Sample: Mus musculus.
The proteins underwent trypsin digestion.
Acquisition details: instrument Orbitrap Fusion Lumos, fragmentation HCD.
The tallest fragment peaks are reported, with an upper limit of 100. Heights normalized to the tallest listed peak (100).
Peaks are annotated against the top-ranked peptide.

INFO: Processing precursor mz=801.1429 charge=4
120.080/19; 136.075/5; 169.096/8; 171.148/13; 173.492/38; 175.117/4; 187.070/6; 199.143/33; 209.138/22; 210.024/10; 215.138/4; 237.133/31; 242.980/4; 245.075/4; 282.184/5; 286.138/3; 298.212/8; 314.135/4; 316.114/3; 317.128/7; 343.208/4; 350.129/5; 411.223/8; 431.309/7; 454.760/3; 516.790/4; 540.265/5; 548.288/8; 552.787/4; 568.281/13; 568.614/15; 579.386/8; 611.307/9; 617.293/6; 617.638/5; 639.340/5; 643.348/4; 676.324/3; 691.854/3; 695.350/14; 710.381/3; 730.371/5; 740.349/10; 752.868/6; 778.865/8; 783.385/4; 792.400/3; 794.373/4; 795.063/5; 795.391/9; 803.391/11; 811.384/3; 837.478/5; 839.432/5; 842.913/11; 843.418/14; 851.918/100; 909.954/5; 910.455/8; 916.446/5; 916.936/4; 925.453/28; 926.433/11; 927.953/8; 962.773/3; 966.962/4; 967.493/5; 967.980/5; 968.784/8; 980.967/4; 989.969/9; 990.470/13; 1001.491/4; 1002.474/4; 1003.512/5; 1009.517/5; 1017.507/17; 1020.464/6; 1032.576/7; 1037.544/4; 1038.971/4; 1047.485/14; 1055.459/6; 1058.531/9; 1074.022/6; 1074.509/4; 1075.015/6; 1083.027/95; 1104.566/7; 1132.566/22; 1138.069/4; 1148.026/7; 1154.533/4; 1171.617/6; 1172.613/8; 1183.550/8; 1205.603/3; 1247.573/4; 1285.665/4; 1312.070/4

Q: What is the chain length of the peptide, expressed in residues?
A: Number of residues: 29.

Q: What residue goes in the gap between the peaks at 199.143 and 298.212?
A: The interval measures 99.069 and matches valine (V), residue mass 99.068.

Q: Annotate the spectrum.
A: 120.080: imm F, 171.148: a2, 199.143: b2, 282.184: PAI internal, 286.138: GEV internal, 298.212: b3, 314.135: PTD internal, 316.114: EAD internal, 411.223: PAIE internal, 431.309: y3, 540.265: PAIEE internal, 552.787: y9^2, 568.281: y15^3, 568.614: y15^3+i, 579.386: b6, 611.307: PAIEEA internal, 617.293: y16^3, 695.350: y12^2, 752.868: y13^2, 794.373: y14-H2O^2, 803.391: y14^2, 837.478: b8, 842.913: y15-H2O^2, 843.418: y15-H2O^2+i, 851.918: y15^2, 916.446: y16-H2O^2, 916.936: y16-NH3^2, 925.453: y16^2, 968.784: y26^3, 980.967: y17-H2O^2, 989.969: y17^2, 990.470: y17^2+i, 1003.512: y8, 1037.544: b10, 1038.971: y18-NH3^2, 1047.485: y18^2, 1104.566: y9, 1205.603: b12-H2O, 1247.573: y22^2, 1312.070: y23^2

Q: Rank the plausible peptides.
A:
#1 VVVPAIEEAEADEFPTDGEVTAQEEDRKK [99%]